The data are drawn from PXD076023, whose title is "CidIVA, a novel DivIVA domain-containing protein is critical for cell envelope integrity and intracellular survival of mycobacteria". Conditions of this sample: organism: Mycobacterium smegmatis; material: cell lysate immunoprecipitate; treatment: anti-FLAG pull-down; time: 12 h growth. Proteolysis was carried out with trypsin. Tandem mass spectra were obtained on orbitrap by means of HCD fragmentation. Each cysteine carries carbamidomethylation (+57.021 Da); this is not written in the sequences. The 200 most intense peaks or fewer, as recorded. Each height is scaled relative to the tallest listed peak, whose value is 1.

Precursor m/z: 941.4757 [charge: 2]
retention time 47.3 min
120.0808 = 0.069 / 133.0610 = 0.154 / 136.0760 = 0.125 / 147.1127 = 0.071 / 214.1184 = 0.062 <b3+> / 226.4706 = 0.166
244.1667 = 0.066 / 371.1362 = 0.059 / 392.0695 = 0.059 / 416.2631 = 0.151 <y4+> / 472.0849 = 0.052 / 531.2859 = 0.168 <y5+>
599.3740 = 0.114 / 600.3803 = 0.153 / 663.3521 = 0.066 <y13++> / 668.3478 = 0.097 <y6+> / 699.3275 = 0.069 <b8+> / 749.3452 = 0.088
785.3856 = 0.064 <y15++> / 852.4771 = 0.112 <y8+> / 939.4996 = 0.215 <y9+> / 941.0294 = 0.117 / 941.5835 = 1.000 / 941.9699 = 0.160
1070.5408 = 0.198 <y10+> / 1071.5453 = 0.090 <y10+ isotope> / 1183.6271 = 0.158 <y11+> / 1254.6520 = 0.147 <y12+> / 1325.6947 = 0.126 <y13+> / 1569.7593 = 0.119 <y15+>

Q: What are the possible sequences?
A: GGVVDEAALMSALHN[Deamidated]GALR, 0.99

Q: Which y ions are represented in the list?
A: y4, y5, y6, y8, y9, y10, y11, y12, y13 and y15.